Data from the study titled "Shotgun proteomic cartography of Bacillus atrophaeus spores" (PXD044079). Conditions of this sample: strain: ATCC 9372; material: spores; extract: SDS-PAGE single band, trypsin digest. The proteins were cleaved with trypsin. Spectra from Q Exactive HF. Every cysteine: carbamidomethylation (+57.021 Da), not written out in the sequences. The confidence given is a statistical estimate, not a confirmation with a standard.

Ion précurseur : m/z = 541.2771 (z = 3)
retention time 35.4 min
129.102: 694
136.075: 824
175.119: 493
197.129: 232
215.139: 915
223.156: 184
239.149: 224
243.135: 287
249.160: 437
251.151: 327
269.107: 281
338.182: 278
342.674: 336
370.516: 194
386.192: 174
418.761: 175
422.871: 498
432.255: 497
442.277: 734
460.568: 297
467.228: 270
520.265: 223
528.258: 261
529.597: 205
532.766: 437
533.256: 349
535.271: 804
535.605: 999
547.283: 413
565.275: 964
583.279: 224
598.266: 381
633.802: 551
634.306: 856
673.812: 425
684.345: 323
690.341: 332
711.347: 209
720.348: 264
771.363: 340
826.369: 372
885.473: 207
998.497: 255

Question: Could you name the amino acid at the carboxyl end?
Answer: It is arginine (R).

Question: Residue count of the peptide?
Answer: Residues: 13.

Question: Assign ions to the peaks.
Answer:
| m/z | ion |
|---|---|
| 175.119 | y1 +R |
| 432.255 | y3 +KE |
| 547.283 | y4 +D |
| 684.345 | y5 +H |
| 342.674 | y5^2 |
| 771.363 | y6 +S |
| 386.192 | y6^2 |
| 998.497 | y8 +NI |
| 565.275 | y9^2 +M |
| 633.802 | y10^2 +H |
| 422.871 | y10^3 |
| 690.341 | y11^2 +L |
| 460.568 | y11^3 |
| 243.135 | b2 +EI |
| 720.348 | b6-H2O |
| 215.139 | a2 |
| 535.271 | p-H2O^3 |
| 535.605 | p-NH3^3 |
| 223.156 | int. LH-CO |
| 251.151 | int. LH |
| 269.107 | int. HM |
| 338.182 | int. ISH |
| 634.306 | y10^2 13C |

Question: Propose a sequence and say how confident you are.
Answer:
1) EILHMNISHDKER | high, 99%